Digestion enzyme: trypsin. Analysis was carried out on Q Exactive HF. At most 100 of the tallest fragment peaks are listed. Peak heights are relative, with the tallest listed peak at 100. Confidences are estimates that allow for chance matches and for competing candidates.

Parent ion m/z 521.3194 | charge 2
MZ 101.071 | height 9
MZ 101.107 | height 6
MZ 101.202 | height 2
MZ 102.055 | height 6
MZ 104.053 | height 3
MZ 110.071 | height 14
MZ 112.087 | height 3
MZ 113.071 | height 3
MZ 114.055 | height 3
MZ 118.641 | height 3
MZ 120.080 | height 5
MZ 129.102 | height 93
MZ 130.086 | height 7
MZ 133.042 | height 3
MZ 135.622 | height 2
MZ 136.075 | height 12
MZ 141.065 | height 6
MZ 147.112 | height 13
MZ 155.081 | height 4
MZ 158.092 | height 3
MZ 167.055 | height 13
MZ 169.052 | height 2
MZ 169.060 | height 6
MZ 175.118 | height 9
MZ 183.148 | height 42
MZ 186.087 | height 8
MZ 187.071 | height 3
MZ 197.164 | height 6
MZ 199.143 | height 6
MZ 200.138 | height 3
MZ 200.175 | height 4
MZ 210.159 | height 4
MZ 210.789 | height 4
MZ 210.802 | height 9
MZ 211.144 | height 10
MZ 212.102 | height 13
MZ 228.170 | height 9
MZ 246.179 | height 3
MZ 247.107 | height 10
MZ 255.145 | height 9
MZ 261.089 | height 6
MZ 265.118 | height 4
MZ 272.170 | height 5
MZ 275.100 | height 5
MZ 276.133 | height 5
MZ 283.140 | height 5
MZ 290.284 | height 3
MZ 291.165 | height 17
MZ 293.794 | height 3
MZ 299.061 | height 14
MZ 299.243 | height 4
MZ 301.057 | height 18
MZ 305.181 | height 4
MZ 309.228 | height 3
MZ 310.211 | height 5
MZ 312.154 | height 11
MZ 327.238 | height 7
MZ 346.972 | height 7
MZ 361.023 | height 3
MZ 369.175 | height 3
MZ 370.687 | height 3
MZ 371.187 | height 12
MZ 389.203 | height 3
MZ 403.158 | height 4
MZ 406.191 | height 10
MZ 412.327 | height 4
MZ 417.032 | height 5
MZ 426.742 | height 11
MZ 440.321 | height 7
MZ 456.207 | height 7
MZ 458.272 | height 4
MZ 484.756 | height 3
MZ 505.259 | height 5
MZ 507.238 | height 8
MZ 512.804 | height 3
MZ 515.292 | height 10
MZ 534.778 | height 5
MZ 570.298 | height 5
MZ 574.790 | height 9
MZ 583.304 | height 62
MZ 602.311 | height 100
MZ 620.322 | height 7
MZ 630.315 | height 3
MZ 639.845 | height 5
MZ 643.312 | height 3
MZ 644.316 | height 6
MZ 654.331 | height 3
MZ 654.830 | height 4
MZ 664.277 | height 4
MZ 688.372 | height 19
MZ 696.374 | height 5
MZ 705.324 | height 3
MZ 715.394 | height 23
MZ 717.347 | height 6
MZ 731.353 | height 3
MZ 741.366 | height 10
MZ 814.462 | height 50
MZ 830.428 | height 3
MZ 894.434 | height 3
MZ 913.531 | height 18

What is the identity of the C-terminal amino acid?
Lysine, K.

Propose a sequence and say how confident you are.
KVVIPVDGSK
How sure: 0.99
Alternatives: none in contention

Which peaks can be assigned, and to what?
a1 (101.107), y1-H2O (129.102), y1-NH3 (130.086), y1 (147.112), a2 (200.175), b2-H2O (210.159), b2-NH3 (211.144), b2 (228.170), y3 (291.165), a3 (299.243), b3-H2O (309.228), b3-NH3 (310.211), internal PVD (312.154), b3 (327.238), internal PVDG (369.175), y4 (406.191), a4 (412.327), b4 (440.321), internal PVDGS (456.207), y5 (505.259), parent-NH3++ (512.804), y6 (602.311), y7 (715.394), y8 (814.462), y9 (913.531)

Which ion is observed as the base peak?
Assignment for m/z 602.311: y6, i.e. the last 6 residues (PVDGSK), charge 1+.

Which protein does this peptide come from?
Universal stress protein A-like protein (LOC116304091, A0A6P8IRU8, Actinia tenebrosa), residues 9 to 18.

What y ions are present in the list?
y1, y3, y4, y5, y6, y7, y8 and y9.